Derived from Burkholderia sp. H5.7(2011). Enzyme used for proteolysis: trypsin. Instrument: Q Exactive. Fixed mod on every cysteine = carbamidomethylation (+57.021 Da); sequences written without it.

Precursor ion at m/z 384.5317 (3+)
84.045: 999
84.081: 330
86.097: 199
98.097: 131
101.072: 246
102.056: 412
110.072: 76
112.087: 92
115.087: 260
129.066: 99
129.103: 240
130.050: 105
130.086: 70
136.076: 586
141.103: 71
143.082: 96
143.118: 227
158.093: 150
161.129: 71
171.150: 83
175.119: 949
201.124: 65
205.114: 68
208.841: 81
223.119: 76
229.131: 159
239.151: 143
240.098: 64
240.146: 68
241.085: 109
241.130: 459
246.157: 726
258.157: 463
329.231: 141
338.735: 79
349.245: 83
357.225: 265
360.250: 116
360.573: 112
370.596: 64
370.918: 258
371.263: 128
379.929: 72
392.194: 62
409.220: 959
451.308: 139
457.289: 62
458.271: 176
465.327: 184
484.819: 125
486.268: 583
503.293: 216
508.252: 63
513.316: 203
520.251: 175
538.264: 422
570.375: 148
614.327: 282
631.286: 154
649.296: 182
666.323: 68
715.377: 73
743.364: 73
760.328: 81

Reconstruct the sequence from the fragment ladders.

For the precursor at m/z 384.5317 in charge state 3+, the neutral mass is 1150.573 Da.

y ions in order from the C-terminus, measured from water plus a proton (19.018):
y1 175.119: +156.101 = R
y2 246.157: +71.038 = A
y3 409.220: +163.063 = Y
y4 538.264: +129.044 = E
y5 666.323: +128.059 = Q
Delta (MH+ - last y): 485.26 = an open gap

b ladder, read from the N-terminal end, beginning with a proton (1.007):
b2 258.157: +257.150 = possibly E + K, or R + T (order not shown)
b3 357.225: +99.068 = V
b4 486.268: +129.043 = E
b5 614.327: +128.059 = Q
b6 743.364: +129.037 = E
From: last b ion; to: whole peptide (MH+ - H2O); difference: 390.21 = an open gap

That gives {257.150}VEQEYAR; these steps do not settle the rest.

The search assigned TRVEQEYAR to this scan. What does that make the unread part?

- TR: calculated 257.149, observed 257.150
The peptide's calculated mass is 1150.573 Da.

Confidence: confident, 99%
Fragment annotation: 84.05 [Imm-E-H2O]; 101.07 [Imm-Q]; 102.06 [Imm-E]; 112.09 [Imm-R-NH3]; 136.08 [Imm-Y]; 158.09 [y1-NH3]; 175.12 [y1]; 205.11 [y3^2]; 229.13 [y2-NH3]; 240.15 [b2-H2O]; 241.13 [b2-NH3]; 246.16 [y2]; 258.16 [b2]; 329.23 [a3]; 357.23 [b3]; 392.19 [y3-NH3]; 409.22 [y3]; 458.27 [a4]; 486.27 [b4]; 520.25 [y4-H2O]; 538.26 [y4]; 614.33 [b5]; 649.30 [y5-NH3]; 666.32 [y5]; 715.38 [a6]; 743.36 [b6]